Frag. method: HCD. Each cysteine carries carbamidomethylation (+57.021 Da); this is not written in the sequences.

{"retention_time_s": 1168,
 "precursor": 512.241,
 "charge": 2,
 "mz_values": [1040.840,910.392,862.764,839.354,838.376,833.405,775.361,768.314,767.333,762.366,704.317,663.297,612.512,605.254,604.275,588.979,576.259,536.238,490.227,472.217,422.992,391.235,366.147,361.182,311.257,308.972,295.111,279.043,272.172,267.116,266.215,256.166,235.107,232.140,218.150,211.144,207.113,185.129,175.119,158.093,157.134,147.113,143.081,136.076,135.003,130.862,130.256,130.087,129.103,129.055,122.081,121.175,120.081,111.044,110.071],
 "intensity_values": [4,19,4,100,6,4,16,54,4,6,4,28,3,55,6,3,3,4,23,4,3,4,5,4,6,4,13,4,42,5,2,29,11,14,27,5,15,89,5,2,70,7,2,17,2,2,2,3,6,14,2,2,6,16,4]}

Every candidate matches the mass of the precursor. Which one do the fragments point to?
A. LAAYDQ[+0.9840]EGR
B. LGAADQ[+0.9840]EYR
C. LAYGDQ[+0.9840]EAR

Candidate A. Ion matches (b and y): 11 for A, 2 for B and 4 for C.

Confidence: firm
Assigned peaks: y7 = 839.354, b2 = 185.129, a2 = 157.134, y5 = 605.254, y6 = 768.314, b3 = 256.166, b6 = 663.297, y4 = 490.227, y8 = 910.392, Imm-Y = 136.076, AY-CO internal = 207.113, y2 = 232.140, AY internal = 235.107, y1 = 175.119, y3 = 361.182, y4-H2O = 472.217, y1-NH3 = 158.093, AA internal = 143.081